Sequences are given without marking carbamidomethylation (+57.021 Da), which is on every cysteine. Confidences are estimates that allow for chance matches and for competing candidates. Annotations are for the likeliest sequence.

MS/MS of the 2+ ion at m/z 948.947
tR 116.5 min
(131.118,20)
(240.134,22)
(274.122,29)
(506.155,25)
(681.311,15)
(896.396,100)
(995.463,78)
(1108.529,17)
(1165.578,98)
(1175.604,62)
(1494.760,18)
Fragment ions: 274.122 b2 | 506.155 internal CETD | 681.311 y5 | 896.396 y7 | 995.463 y8 | 1108.529 y9 | 1165.578 y10
Putative peptide: ICETDLGLVSQCCLTK - 90%
Elemental formula: C77H133N21O28S3 | Share of listed intensity explained: 75% | Stretches of unproven order: I1-C2, E3-L6, S10-Q11, C12-K16

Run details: Protein cleavage by trypsin. Source instrument: Q Exactive.